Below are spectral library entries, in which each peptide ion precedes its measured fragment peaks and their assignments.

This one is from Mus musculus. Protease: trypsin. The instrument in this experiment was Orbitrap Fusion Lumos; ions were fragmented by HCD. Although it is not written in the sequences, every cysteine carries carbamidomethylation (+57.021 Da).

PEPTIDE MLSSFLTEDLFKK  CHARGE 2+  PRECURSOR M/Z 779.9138
1. [120.081, 919] <F immonium>
2. [129.102, 1279] <y1-H2O>
3. [130.086, 488] <y1-NH3>
4. [136.076, 878]
5. [143.118, 202]
6. [147.113, 827] <y1>
7. [172.115, 1940]
8. [173.487, 1111]
9. [173.506, 372]
10. [175.071, 201] <internal-SS>
11. [183.113, 173] <internal-LS-H2O>
12. [187.144, 174] <internal-LT-CO>
13. [201.124, 389] <internal-LS>
14. [207.114, 213] <internal-SF-CO>
15. [210.026, 835]
16. [211.009, 580]
17. [215.140, 283] <internal-LT>
18. [217.137, 10000] <a2>
19. [219.133, 177]
20. [229.120, 187] <internal-DL>
21. [233.164, 271] <internal-FL-CO>
22. [235.108, 285] <internal-SF>
23. [241.999, 202]
24. [242.981, 219]
25. [245.132, 3379] <b2>
26. [257.196, 200] <y2-H2O>
27. [261.160, 169] <internal-FL>
28. [270.147, 221]
29. [275.208, 1110] <y2>
30. [276.102, 168]
31. [276.172, 612] <internal-FK>
32. [304.130, 1187] <internal-SSF-H2O>
33. [314.154, 598] <b3-H2O>
34. [319.184, 250]
35. [322.140, 895] <internal-SSF>
36. [331.236, 287]
37. [332.165, 1074] <b3>
38. [346.126, 446] <internal-TED>
39. [347.179, 260]
40. [348.138, 176]
41. [348.191, 217] <internal-SFL>
42. [383.175, 372]
43. [388.126, 221]
44. [388.188, 207]
45. [401.186, 753] <b4-H2O>
46. [407.230, 240]
47. [417.213, 323]
48. [422.277, 925] <y3>
49. [430.302, 244]
50. [435.224, 463] <internal-LSSF>
51. [441.200, 161]
52. [445.213, 170]
53. [453.183, 216]
54. [459.210, 529] <internal-LTED>
55. [461.221, 203]
56. [497.285, 171] <y8++>
57. [521.250, 233]
58. [531.240, 198]
59. [535.362, 963] <y4>
60. [538.271, 269] <a5>
61. [548.250, 360] <b5-H2O>
62. [554.280, 171]
63. [566.269, 459] <b5>
64. [570.819, 574] <y9++>
65. [572.299, 226]
66. [578.290, 169]
67. [605.328, 170] <y10-H2O++>
68. [606.280, 421]
69. [614.336, 406] <y10++>
70. [614.839, 445] <y10++ iso1>
71. [648.850, 257] <y11-H2O++>
72. [650.389, 1060] <y5>
73. [657.854, 1062] <y11++>
74. [658.355, 1204] <y11++ iso1>
75. [679.342, 206]
76. [714.397, 271] <y12++>
77. [714.898, 345] <y12++ iso1>
78. [719.361, 221]
79. [727.435, 234]
80. [762.408, 198] <y6-NH3>
81. [770.909, 417] <parent-H2O++>
82. [862.468, 311] <y7-H2O>
83. [880.479, 4360] <y7>
84. [893.421, 208]
85. [957.511, 285]
86. [975.540, 315]
87. [993.564, 3638] <y8>
88. [1022.482, 171]
89. [1024.466, 271] <b9>
90. [1058.559, 344]
91. [1140.632, 1562] <y9>
92. [1142.617, 310]
93. [1153.539, 185]
94. [1186.601, 287]
95. [1227.666, 1198] <y10>
96. [1296.686, 234] <y11-H2O>
97. [1297.690, 311] <y11-H2O iso1>
98. [1314.695, 3872] <y11>
99. [1427.764, 334]
100. [1518.880, 175]
Match probability: 0.99

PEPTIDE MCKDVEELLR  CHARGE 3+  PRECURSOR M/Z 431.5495
1. [120.080, 1986]
2. [129.102, 7144]
3. [130.050, 590]
4. [130.086, 615]
5. [133.043, 1323] <C(cam) immonium>
6. [136.075, 1180]
7. [141.102, 693]
8. [144.047, 894]
9. [147.112, 1063]
10. [149.074, 1401]
11. [156.113, 765]
12. [157.133, 2673]
13. [158.092, 1300] <y1-NH3>
14. [159.092, 811]
15. [173.128, 541]
16. [173.483, 1120]
17. [173.502, 2294]
18. [175.118, 9644] <y1>
19. [178.053, 1273]
20. [183.148, 1511]
21. [185.127, 1519]
22. [185.164, 1202]
23. [197.127, 512]
24. [199.107, 524]
25. [199.181, 495] <internal-LL-CO>
26. [201.123, 640]
27. [204.134, 984]
28. [208.952, 2856]
29. [210.024, 1722]
30. [210.949, 1663]
31. [211.144, 1332]
32. [215.139, 833] <internal-EL-CO>
33. [226.118, 767]
34. [227.175, 486] <internal-LL>
35. [229.478, 634]
36. [235.107, 490]
37. [243.134, 991] <internal-EL>
38. [251.150, 527]
39. [259.093, 526] <internal-EE>
40. [271.122, 2008]
41. [271.176, 1943] <y2-NH3>
42. [272.106, 1470]
43. [279.639, 720]
44. [286.614, 483]
45. [288.203, 5176] <y2>
46. [289.132, 1797] <internal-CK>
47. [292.078, 1599] <b2>
48. [300.156, 1177]
49. [303.640, 1869]
50. [320.124, 488]
51. [320.919, 580]
52. [343.159, 532]
53. [345.651, 529]
54. [361.027, 687]
55. [368.232, 622]
56. [369.199, 709]
57. [371.193, 754]
58. [384.260, 605] <y3-NH3>
59. [385.256, 6875]
60. [386.151, 485]
61. [387.131, 917]
62. [401.287, 6343] <y3>
63. [404.160, 2610] <internal-CKD>
64. [413.077, 1070]
65. [416.262, 2058]
66. [475.235, 1826]
67. [484.324, 4360]
68. [492.281, 478] <y8-H2O++>
69. [501.285, 1598] <y8++>
70. [503.226, 739] <b8++>
71. [512.320, 1494] <y4-H2O>
72. [513.313, 697]
73. [530.330, 9385] <y4>
74. [535.200, 2517] <b4>
75. [553.300, 680]
76. [563.329, 5503]
77. [572.295, 854] <y9-H2O++>
78. [572.792, 882] <y9-NH3++>
79. [581.300, 3035] <y9++>
80. [582.294, 1111]
81. [597.409, 1026]
82. [599.314, 648]
83. [618.330, 648]
84. [634.262, 662] <b5>
85. [641.363, 2175] <y5-H2O>
86. [646.235, 822]
87. [650.347, 701]
88. [659.373, 6870] <y5>
89. [678.357, 8110]
90. [694.461, 1462]
91. [747.367, 668]
92. [748.373, 762]
93. [749.397, 7197]
94. [758.442, 3894] <y6>
95. [765.417, 870]
96. [791.450, 806]
97. [792.429, 741]
98. [855.460, 2472] <y7-H2O>
99. [856.451, 1396]
100. [873.469, 10000] <y7>
Match probability: 0.99

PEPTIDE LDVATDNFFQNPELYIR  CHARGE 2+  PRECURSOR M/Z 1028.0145
1. [129.521, 520]
2. [144.303, 505]
3. [163.111, 3313]
4. [166.826, 618]
5. [171.113, 855] <internal-VA>
6. [173.500, 4749]
7. [175.118, 2101] <y1>
8. [179.095, 558]
9. [192.335, 564]
10. [198.848, 616]
11. [218.454, 725]
12. [228.138, 724]
13. [228.249, 633]
14. [229.118, 1387] <b2>
15. [247.074, 3264]
16. [258.221, 660]
17. [267.894, 773]
18. [280.155, 699]
19. [286.139, 1230] <internal-DVA>
20. [288.202, 2502] <y2>
21. [318.111, 4419]
22. [328.186, 2720] <b3>
23. [328.227, 746]
24. [365.221, 1079]
25. [377.150, 741]
26. [386.201, 776]
27. [401.199, 774]
28. [431.196, 864]
29. [434.599, 811]
30. [451.267, 3127] <y3>
31. [482.266, 840] <b5-H2O>
32. [484.204, 897]
33. [564.352, 2369] <y4>
34. [565.343, 700]
35. [640.329, 947]
36. [711.342, 749]
37. [712.318, 720] <b7-NH3>
38. [790.447, 10000] <y6>
39. [814.451, 1110]
40. [831.379, 895]
41. [876.412, 1383] <b8>
42. [904.489, 5913] <y7>
43. [982.490, 1063]
44. [1032.548, 4348] <y8>
45. [1174.595, 1025]
46. [1179.617, 5181] <y9>
47. [1326.686, 1654] <y10>
48. [1440.729, 1288] <y11>
49. [1556.745, 864]
50. [1656.821, 961]
Match probability: 0.99

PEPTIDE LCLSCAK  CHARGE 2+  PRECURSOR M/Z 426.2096
1. [120.080, 2108]
2. [129.065, 826]
3. [129.102, 3752] <y1-H2O>
4. [130.086, 2134] <y1-NH3>
5. [131.117, 6416]
6. [133.042, 1766] <C(cam) immonium>
7. [141.065, 895]
8. [147.112, 4514] <y1>
9. [155.117, 511]
10. [157.133, 1571]
11. [168.102, 248]
12. [171.076, 340]
13. [173.128, 340]
14. [173.500, 1148]
15. [175.118, 304]
16. [183.112, 464]
17. [197.128, 8701]
18. [198.086, 329]
19. [200.139, 452] <y2-H2O>
20. [201.105, 250]
21. [201.123, 372] <y2-NH3>
22. [203.120, 221]
23. [212.073, 228]
24. [213.004, 241]
25. [215.138, 3726]
26. [216.097, 393]
27. [218.149, 2177] <y2>
28. [221.128, 459]
29. [225.123, 2378]
30. [228.098, 778]
31. [232.075, 566]
32. [234.022, 290]
33. [240.069, 299]
34. [242.149, 736]
35. [243.134, 243]
36. [246.126, 3721] <a2>
37. [247.645, 279]
38. [248.070, 762]
39. [252.134, 367]
40. [257.095, 1655]
41. [260.196, 239]
42. [270.144, 364]
43. [274.122, 3687] <b2>
44. [276.170, 620]
45. [279.140, 230]
46. [281.125, 244]
47. [282.110, 263]
48. [294.181, 3945]
49. [296.196, 234]
50. [296.658, 1109]
51. [299.134, 584]
52. [317.147, 246]
53. [318.144, 531]
54. [319.107, 670] <internal-SCA>
55. [330.165, 417]
56. [341.182, 884]
57. [343.143, 2086]
58. [353.138, 209]
59. [353.182, 1560]
60. [360.167, 266] <y3-H2O>
61. [360.662, 384] <y6-H2O++>
62. [361.155, 2461] <y3-NH3>
63. [369.667, 467] <y6++>
64. [378.180, 3831] <y3>
65. [383.173, 269]
66. [395.228, 1681]
67. [412.166, 233]
68. [414.179, 223]
69. [422.203, 223]
70. [429.214, 595]
71. [430.177, 300]
72. [432.192, 592] <internal-LSCA>
73. [447.203, 497] <y4-H2O>
74. [464.248, 376]
75. [465.213, 8389] <y4>
76. [482.261, 6147]
77. [501.211, 272]
78. [503.175, 251]
79. [521.183, 311] <internal-CLSC>
80. [557.275, 323]
81. [560.287, 944] <y5-H2O>
82. [564.228, 309]
83. [574.298, 419]
84. [575.284, 753]
85. [578.190, 275]
86. [578.297, 10000] <y5>
87. [578.405, 224]
88. [592.217, 232]
89. [592.310, 1471]
90. [593.294, 6816]
91. [610.320, 2350]
92. [620.337, 249]
93. [621.349, 389]
94. [647.319, 317]
95. [699.357, 226]
96. [720.319, 269] <y6-H2O>
97. [721.304, 772] <y6-NH3>
98. [722.400, 599]
99. [723.403, 786]
100. [738.328, 8262] <y6>
Match probability: 0.99

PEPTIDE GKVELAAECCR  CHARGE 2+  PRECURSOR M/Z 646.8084
1. [126.301, 364]
2. [129.102, 4557]
3. [132.076, 523]
4. [143.116, 321]
5. [145.097, 432]
6. [147.112, 1110]
7. [149.953, 293]
8. [158.090, 450] <y1-NH3>
9. [171.113, 549]
10. [173.092, 520]
11. [173.482, 726]
12. [173.501, 1808]
13. [175.106, 331]
14. [175.118, 3574] <y1>
15. [178.053, 826]
16. [179.039, 383]
17. [186.123, 5821] <b2>
18. [195.117, 378]
19. [210.025, 1805]
20. [229.117, 788] <internal-VE>
21. [230.113, 962]
22. [231.581, 396]
23. [246.155, 460]
24. [256.091, 497]
25. [256.126, 401]
26. [257.195, 396] <a3>
27. [260.197, 991]
28. [267.181, 2067] <b3-H2O>
29. [274.103, 1055]
30. [278.956, 831]
31. [285.192, 2381] <b3>
32. [297.156, 704]
33. [321.977, 470]
34. [333.189, 1548]
35. [347.232, 412]
36. [361.823, 434]
37. [362.005, 485]
38. [367.138, 438]
39. [368.185, 854]
40. [369.177, 504]
41. [373.278, 512]
42. [374.250, 745]
43. [387.188, 1784]
44. [389.245, 543]
45. [395.034, 1346]
46. [396.042, 621]
47. [396.224, 783] <b4-H2O>
48. [414.235, 1123] <b4>
49. [415.038, 515]
50. [461.250, 659]
51. [472.274, 494]
52. [495.183, 1369] <y3>
53. [500.275, 812]
54. [501.249, 1033]
55. [523.299, 1451]
56. [527.318, 1103] <b5>
57. [532.263, 1921]
58. [551.274, 577]
59. [552.282, 693]
60. [560.305, 676]
61. [598.357, 780] <b6>
62. [611.317, 695]
63. [612.312, 455]
64. [624.222, 1745] <y4>
65. [628.347, 1860]
66. [629.331, 2851]
67. [631.354, 1437]
68. [637.807, 932] <parent-H2O++>
69. [638.309, 1124] <parent-H2O++ iso1>
70. [669.402, 506] <b7>
71. [669.941, 437]
72. [693.610, 405]
73. [695.264, 4585] <y5>
74. [722.351, 433]
75. [759.413, 1609]
76. [766.300, 10000] <y6>
77. [849.462, 612]
78. [879.386, 5547] <y7>
79. [890.453, 1224]
80. [906.476, 959]
81. [934.470, 591]
82. [993.517, 1248]
83. [1008.429, 7541] <y8>
84. [1018.499, 479]
85. [1049.487, 801]
86. [1107.500, 4430] <y9>
Match probability: 0.99